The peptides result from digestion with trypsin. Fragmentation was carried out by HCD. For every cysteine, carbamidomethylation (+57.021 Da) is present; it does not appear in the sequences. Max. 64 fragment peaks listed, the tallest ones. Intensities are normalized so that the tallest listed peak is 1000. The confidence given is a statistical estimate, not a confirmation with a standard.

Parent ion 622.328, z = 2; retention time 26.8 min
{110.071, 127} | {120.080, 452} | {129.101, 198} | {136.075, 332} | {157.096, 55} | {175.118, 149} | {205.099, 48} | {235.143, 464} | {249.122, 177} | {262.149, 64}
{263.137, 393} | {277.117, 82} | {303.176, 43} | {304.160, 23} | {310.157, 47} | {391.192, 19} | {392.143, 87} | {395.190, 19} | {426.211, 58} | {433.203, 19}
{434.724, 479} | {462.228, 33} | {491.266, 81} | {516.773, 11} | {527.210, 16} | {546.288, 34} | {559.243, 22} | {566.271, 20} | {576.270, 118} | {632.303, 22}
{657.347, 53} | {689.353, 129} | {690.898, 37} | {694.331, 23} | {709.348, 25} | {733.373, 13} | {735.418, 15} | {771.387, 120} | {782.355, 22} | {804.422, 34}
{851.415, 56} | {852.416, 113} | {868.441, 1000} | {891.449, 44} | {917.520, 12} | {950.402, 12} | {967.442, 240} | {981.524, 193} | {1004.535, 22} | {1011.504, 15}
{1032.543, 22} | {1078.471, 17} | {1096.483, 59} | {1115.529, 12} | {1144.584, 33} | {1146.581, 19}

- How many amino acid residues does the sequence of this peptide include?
  Length: 8 residues.

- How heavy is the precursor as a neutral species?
  1242.641 Da, found by subtracting 1.00728 from the m/z and multiplying the difference by 2.

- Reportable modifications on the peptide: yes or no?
  Yes, the peptide bears biotinylation on K6.

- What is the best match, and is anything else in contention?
  VYLPNK(+226.08)QR, fairly confident

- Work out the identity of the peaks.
  136.075 imm Y, 175.118 y1, 235.143 a2, 263.137 b2, 303.176 y2, 426.211 y5-NH3^2+, 434.724 y5^2+, 491.266 y6^2+, 566.271 internal PNK(+226.08), 657.347 y3, 694.331 internal PNK(+226.08)Q, 771.387 y4, 851.415 y5-NH3, 868.441 y5, 981.524 y6, 1144.584 y7

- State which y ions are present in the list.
  y1, y2, y3, y4, y5, y6 and y7.

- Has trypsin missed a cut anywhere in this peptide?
  No, none.